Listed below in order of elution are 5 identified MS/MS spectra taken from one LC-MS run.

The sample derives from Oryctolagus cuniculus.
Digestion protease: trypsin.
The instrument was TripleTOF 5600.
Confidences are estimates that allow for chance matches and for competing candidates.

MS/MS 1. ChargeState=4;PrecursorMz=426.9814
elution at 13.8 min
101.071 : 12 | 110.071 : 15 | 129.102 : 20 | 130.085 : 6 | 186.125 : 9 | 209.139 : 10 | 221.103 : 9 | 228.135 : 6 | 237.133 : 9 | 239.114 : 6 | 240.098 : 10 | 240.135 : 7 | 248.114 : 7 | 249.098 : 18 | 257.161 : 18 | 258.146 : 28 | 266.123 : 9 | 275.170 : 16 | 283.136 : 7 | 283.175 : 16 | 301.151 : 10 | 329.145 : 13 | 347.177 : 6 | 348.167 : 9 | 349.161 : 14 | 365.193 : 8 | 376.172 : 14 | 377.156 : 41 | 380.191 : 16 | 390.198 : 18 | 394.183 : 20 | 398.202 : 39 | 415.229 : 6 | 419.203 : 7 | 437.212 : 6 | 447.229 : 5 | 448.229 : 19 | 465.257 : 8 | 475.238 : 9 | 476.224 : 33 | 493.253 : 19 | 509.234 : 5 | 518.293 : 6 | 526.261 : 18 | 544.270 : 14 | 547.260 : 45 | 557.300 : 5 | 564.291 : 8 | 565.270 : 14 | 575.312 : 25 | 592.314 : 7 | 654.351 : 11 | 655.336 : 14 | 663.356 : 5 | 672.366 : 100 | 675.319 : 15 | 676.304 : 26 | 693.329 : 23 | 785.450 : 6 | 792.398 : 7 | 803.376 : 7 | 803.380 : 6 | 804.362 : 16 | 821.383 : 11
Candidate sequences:
#1 VQQHVAEQLPGKDQK | 99%
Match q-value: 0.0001
Protein: Uncharacterized protein (U3KPB9)
Peak identities:
101.071 : 12 = imm(Q) | 110.071 : 15 = imm(H) | 129.102 : 20 = y1-H2O | 130.085 : 6 = y1-NH3 | 186.125 : 9 = unassigned | 209.139 : 10 = unassigned | 221.103 : 9 = unassigned | 228.135 : 6 = b2 | 237.133 : 9 = unassigned | 239.114 : 6 = unassigned | 240.098 : 10 = unassigned | 240.135 : 7 = unassigned | 248.114 : 7 = unassigned | 249.098 : 18 = unassigned | 257.161 : 18 = y2-H2O | 258.146 : 28 = y2-NH3 | 266.123 : 9 = unassigned | 275.170 : 16 = y2 | 283.136 : 7 = unassigned | 283.175 : 16 = int. PGK | 301.151 : 10 = int. GKD | 329.145 : 13 = int. AEQ | 347.177 : 6 = unassigned | 348.167 : 9 = unassigned | 349.161 : 14 = unassigned | 365.193 : 8 = int. QHV | 376.172 : 14 = unassigned | 377.156 : 41 = unassigned | 380.191 : 16 = unassigned | 390.198 : 18 = y3 | 394.183 : 20 = int. QQH | 398.202 : 39 = int. PGKD | 415.229 : 6 = unassigned | 419.203 : 7 = unassigned | 437.212 : 6 = int. HVAE | 447.229 : 5 = unassigned | 448.229 : 19 = unassigned | 465.257 : 8 = a4 | 475.238 : 9 = b4-H2O | 476.224 : 33 = b4-NH3 | 493.253 : 19 = b4 | 509.234 : 5 = unassigned | 518.293 : 6 = y4 | 526.261 : 18 = int. PGKDQ | 544.270 : 14 = unassigned | 547.260 : 45 = unassigned | 557.300 : 5 = y10 2+ | 564.291 : 8 = unassigned | 565.270 : 14 = unassigned | 575.312 : 25 = y5 | 592.314 : 7 = b5 | 654.351 : 11 = y6-H2O | 655.336 : 14 = y6-NH3 | 663.356 : 5 = b6 | 672.366 : 100 = y6 | 675.319 : 15 = unassigned | 676.304 : 26 = unassigned | 693.329 : 23 = unassigned | 785.450 : 6 = y7 | 792.398 : 7 = b7 | 803.376 : 7 = unassigned | 803.380 : 6 = unassigned | 804.362 : 16 = unassigned | 821.383 : 11 = unassigned

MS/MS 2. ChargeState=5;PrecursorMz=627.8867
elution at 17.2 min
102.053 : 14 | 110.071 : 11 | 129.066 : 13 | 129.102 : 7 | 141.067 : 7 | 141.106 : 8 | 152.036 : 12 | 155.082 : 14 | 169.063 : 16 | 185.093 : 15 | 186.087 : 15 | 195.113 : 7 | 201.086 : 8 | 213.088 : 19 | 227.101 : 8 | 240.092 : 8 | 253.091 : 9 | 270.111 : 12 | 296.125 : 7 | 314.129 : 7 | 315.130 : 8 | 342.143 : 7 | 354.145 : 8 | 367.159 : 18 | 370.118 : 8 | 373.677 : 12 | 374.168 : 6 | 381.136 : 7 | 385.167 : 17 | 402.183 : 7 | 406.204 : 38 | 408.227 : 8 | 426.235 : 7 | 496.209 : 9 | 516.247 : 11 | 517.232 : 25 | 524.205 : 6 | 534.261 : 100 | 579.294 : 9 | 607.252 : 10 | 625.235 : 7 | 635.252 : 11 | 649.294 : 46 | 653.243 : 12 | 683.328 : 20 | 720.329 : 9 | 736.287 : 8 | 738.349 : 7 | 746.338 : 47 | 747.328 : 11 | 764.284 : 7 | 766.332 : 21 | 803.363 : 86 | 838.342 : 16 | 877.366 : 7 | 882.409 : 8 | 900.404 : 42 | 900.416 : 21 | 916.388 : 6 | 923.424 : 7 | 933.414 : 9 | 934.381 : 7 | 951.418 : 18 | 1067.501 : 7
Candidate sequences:
#1 GQETSTDHLPAKEQEPSEAEAPGPDQGSSR | 90%
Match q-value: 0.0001
Protein: Uncharacterized protein (U3KPB9)
Peak identities:
102.053 : 14 = unassigned | 110.071 : 11 = imm(H) | 129.066 : 13 = unassigned | 129.102 : 7 = unassigned | 141.067 : 7 = unassigned | 141.106 : 8 = unassigned | 152.036 : 12 = unassigned | 155.082 : 14 = int. PG | 169.063 : 16 = b2-NH3 | 185.093 : 15 = int. PS | 186.087 : 15 = b2 | 195.113 : 7 = unassigned | 201.086 : 8 = int. EA | 213.088 : 19 = int. PD | 227.101 : 8 = int. EP | 240.092 : 8 = unassigned | 253.091 : 9 = int. DH | 270.111 : 12 = unassigned | 296.125 : 7 = unassigned | 314.129 : 7 = unassigned | 315.130 : 8 = b3 | 342.143 : 7 = unassigned | 354.145 : 8 = unassigned | 367.159 : 18 = int. PGPD | 370.118 : 8 = unassigned | 373.677 : 12 = y7 2+ | 374.168 : 6 = unassigned | 381.136 : 7 = unassigned | 385.167 : 17 = unassigned | 402.183 : 7 = y8 2+ | 406.204 : 38 = y4 | 408.227 : 8 = unassigned | 426.235 : 7 = int. PAKE | 496.209 : 9 = unassigned | 516.247 : 11 = y5-H2O | 517.232 : 25 = y5-NH3 | 524.205 : 6 = unassigned | 534.261 : 100 = y5 | 579.294 : 9 = unassigned | 607.252 : 10 = unassigned | 625.235 : 7 = unassigned | 635.252 : 11 = unassigned | 649.294 : 46 = y6 | 653.243 : 12 = unassigned | 683.328 : 20 = unassigned | 720.329 : 9 = unassigned | 736.287 : 8 = unassigned | 738.349 : 7 = unassigned | 746.338 : 47 = y7 | 747.328 : 11 = unassigned | 764.284 : 7 = unassigned | 766.332 : 21 = unassigned | 803.363 : 86 = y8 | 838.342 : 16 = b8-H2O | 877.366 : 7 = unassigned | 882.409 : 8 = y9-H2O | 900.404 : 42 = unassigned | 900.416 : 21 = y9 | 916.388 : 6 = unassigned | 923.424 : 7 = unassigned | 933.414 : 9 = unassigned | 934.381 : 7 = unassigned | 951.418 : 18 = b9-H2O | 1067.501 : 7 = unassigned

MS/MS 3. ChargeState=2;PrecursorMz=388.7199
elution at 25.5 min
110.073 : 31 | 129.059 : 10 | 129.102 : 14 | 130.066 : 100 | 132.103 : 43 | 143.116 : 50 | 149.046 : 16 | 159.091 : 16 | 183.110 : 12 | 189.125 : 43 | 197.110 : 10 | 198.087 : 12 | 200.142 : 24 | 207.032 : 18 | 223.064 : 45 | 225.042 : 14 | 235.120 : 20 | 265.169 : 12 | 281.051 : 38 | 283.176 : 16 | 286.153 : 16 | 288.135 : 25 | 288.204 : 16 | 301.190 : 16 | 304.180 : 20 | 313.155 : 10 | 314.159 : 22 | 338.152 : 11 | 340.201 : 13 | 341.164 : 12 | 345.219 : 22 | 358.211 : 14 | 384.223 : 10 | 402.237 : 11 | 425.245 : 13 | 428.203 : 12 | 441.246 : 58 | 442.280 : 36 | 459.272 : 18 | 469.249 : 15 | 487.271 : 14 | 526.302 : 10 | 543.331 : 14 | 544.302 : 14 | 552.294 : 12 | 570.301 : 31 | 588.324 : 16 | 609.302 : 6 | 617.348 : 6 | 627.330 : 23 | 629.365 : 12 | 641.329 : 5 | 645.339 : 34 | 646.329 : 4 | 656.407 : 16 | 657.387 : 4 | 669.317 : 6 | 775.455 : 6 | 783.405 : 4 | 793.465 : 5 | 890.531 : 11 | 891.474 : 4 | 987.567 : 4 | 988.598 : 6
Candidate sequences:
#1 KATWTGI | 98%
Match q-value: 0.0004
Peak identities:
110.073 : 31 = unassigned | 129.059 : 10 = unassigned | 129.102 : 14 = unassigned | 130.066 : 100 = unassigned | 132.103 : 43 = y1 | 143.116 : 50 = unassigned | 149.046 : 16 = unassigned | 159.091 : 16 = imm(W) | 183.110 : 12 = unassigned | 189.125 : 43 = y2 | 197.110 : 10 = unassigned | 198.087 : 12 = unassigned | 200.142 : 24 = b2 | 207.032 : 18 = unassigned | 223.064 : 45 = unassigned | 225.042 : 14 = unassigned | 235.120 : 20 = unassigned | 265.169 : 12 = unassigned | 281.051 : 38 = unassigned | 283.176 : 16 = b3-H2O | 286.153 : 16 = b5-NH3 2+ | 288.135 : 25 = unassigned | 288.204 : 16 = unassigned | 301.190 : 16 = b3 | 304.180 : 20 = unassigned | 313.155 : 10 = unassigned | 314.159 : 22 = unassigned | 338.152 : 11 = unassigned | 340.201 : 13 = unassigned | 341.164 : 12 = unassigned | 345.219 : 22 = unassigned | 358.211 : 14 = unassigned | 384.223 : 10 = unassigned | 402.237 : 11 = unassigned | 425.245 : 13 = unassigned | 428.203 : 12 = unassigned | 441.246 : 58 = unassigned | 442.280 : 36 = unassigned | 459.272 : 18 = unassigned | 469.249 : 15 = unassigned | 487.271 : 14 = b4 | 526.302 : 10 = unassigned | 543.331 : 14 = unassigned | 544.302 : 14 = unassigned | 552.294 : 12 = unassigned | 570.301 : 31 = unassigned | 588.324 : 16 = b5 | 609.302 : 6 = unassigned | 617.348 : 6 = a6 | 627.330 : 23 = b6-H2O | 629.365 : 12 = unassigned | 641.329 : 5 = unassigned | 645.339 : 34 = b6 | 646.329 : 4 = unassigned | 656.407 : 16 = unassigned | 657.387 : 4 = unassigned | 669.317 : 6 = unassigned | 775.455 : 6 = unassigned | 783.405 : 4 = unassigned | 793.465 : 5 = unassigned | 890.531 : 11 = unassigned | 891.474 : 4 = unassigned | 987.567 : 4 = unassigned | 988.598 : 6 = unassigned

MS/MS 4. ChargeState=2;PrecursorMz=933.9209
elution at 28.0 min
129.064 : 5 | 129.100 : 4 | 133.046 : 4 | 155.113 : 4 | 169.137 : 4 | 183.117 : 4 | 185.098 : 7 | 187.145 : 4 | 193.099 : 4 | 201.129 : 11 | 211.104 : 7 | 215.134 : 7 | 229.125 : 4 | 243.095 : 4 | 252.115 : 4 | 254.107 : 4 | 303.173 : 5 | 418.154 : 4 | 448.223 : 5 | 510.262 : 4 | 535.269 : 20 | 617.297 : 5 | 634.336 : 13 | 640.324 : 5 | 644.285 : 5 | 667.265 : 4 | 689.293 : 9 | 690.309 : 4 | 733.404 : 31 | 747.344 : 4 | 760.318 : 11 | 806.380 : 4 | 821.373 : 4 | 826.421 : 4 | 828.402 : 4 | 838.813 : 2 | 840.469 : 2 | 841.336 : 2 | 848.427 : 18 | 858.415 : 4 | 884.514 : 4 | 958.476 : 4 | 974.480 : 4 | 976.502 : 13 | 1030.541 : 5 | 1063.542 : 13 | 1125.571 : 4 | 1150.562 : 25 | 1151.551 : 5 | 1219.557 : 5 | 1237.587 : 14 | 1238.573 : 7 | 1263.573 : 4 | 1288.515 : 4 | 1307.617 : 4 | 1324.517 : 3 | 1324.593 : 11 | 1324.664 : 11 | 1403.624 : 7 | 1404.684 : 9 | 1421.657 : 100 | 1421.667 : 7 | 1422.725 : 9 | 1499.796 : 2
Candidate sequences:
#1 EVGC(cam)PSSSSQDVVSC(cam)LR | 99%
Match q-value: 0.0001
Protein: Carboxylesterase type B domain-containing protein (G1SIU8)
Peak identities:
129.064 : 5 = unassigned | 129.100 : 4 = unassigned | 133.046 : 4 = unassigned | 155.113 : 4 = unassigned | 169.137 : 4 = unassigned | 183.117 : 4 = unassigned | 185.098 : 7 = unassigned | 187.145 : 4 = unassigned | 193.099 : 4 = unassigned | 201.129 : 11 = unassigned | 211.104 : 7 = b2-H2O | 215.134 : 7 = unassigned | 229.125 : 4 = unassigned | 243.095 : 4 = unassigned | 252.115 : 4 = unassigned | 254.107 : 4 = unassigned | 303.173 : 5 = unassigned | 418.154 : 4 = unassigned | 448.223 : 5 = unassigned | 510.262 : 4 = unassigned | 535.269 : 20 = y4 | 617.297 : 5 = y5-NH3 | 634.336 : 13 = y5 | 640.324 : 5 = unassigned | 644.285 : 5 = unassigned | 667.265 : 4 = unassigned | 689.293 : 9 = unassigned | 690.309 : 4 = unassigned | 733.404 : 31 = y6 | 747.344 : 4 = unassigned | 760.318 : 11 = unassigned | 806.380 : 4 = unassigned | 821.373 : 4 = unassigned | 826.421 : 4 = unassigned | 828.402 : 4 = unassigned | 838.813 : 2 = unassigned | 840.469 : 2 = unassigned | 841.336 : 2 = unassigned | 848.427 : 18 = y7 | 858.415 : 4 = unassigned | 884.514 : 4 = unassigned | 958.476 : 4 = y8-H2O | 974.480 : 4 = unassigned | 976.502 : 13 = y8 | 1030.541 : 5 = unassigned | 1063.542 : 13 = unassigned | 1125.571 : 4 = unassigned | 1150.562 : 25 = y10 | 1151.551 : 5 = unassigned | 1219.557 : 5 = y11-H2O | 1237.587 : 14 = y11 | 1238.573 : 7 = unassigned | 1263.573 : 4 = unassigned | 1288.515 : 4 = unassigned | 1307.617 : 4 = unassigned | 1324.517 : 3 = unassigned | 1324.593 : 11 = y12 | 1324.664 : 11 = unassigned | 1403.624 : 7 = unassigned | 1404.684 : 9 = unassigned | 1421.657 : 100 = unassigned | 1421.667 : 7 = y13 | 1422.725 : 9 = unassigned | 1499.796 : 2 = unassigned

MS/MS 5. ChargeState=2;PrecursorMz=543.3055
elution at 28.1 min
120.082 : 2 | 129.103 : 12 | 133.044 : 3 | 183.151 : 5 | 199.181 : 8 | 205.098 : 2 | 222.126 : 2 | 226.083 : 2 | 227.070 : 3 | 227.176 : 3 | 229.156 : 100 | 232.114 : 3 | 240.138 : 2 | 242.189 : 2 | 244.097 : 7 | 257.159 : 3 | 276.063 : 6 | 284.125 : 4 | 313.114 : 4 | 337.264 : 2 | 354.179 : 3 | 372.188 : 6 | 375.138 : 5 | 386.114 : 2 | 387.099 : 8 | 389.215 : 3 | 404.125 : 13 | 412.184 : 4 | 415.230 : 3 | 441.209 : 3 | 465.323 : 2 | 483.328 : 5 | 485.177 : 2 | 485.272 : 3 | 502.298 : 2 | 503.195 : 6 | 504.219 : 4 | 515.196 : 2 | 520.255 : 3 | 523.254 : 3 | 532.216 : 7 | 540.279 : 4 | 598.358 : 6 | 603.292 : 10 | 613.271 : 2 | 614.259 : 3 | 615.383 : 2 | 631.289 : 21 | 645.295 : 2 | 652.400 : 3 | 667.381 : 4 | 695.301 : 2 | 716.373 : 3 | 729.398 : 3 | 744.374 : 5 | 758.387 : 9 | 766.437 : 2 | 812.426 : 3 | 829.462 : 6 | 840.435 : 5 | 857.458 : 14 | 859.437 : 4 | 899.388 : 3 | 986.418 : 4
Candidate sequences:
#1 LLKQDC(cam)VPL | 99%
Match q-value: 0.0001
Protein: Splicing factor 3b subunit 2 (SF3B2, G1TIT6)
Peak identities:
120.082 : 2 = unassigned | 129.103 : 12 = unassigned | 133.044 : 3 = imm(C(cam)) | 183.151 : 5 = unassigned | 199.181 : 8 = a2 | 205.098 : 2 = unassigned | 222.126 : 2 = unassigned | 226.083 : 2 = unassigned | 227.070 : 3 = unassigned | 227.176 : 3 = b2 | 229.156 : 100 = y2 | 232.114 : 3 = unassigned | 240.138 : 2 = unassigned | 242.189 : 2 = int. LK | 244.097 : 7 = unassigned | 257.159 : 3 = int. KQ | 276.063 : 6 = unassigned | 284.125 : 4 = unassigned | 313.114 : 4 = unassigned | 337.264 : 2 = b3-H2O | 354.179 : 3 = unassigned | 372.188 : 6 = int. KQD | 375.138 : 5 = unassigned | 386.114 : 2 = unassigned | 387.099 : 8 = unassigned | 389.215 : 3 = unassigned | 404.125 : 13 = int. QDC(cam) | 412.184 : 4 = unassigned | 415.230 : 3 = unassigned | 441.209 : 3 = unassigned | 465.323 : 2 = b4-H2O | 483.328 : 5 = b4 | 485.177 : 2 = unassigned | 485.272 : 3 = int. LKQD | 502.298 : 2 = unassigned | 503.195 : 6 = int. QDC(cam)V | 504.219 : 4 = unassigned | 515.196 : 2 = unassigned | 520.255 : 3 = unassigned | 523.254 : 3 = unassigned | 532.216 : 7 = int. KQDC(cam) | 540.279 : 4 = unassigned | 598.358 : 6 = b5 | 603.292 : 10 = unassigned | 613.271 : 2 = unassigned | 614.259 : 3 = unassigned | 615.383 : 2 = unassigned | 631.289 : 21 = unassigned | 645.295 : 2 = unassigned | 652.400 : 3 = unassigned | 667.381 : 4 = unassigned | 695.301 : 2 = unassigned | 716.373 : 3 = unassigned | 729.398 : 3 = unassigned | 744.374 : 5 = unassigned | 758.387 : 9 = b6 | 766.437 : 2 = unassigned | 812.426 : 3 = unassigned | 829.462 : 6 = a7 | 840.435 : 5 = b7-NH3 | 857.458 : 14 = b7 | 859.437 : 4 = y7 | 899.388 : 3 = unassigned | 986.418 : 4 = unassigned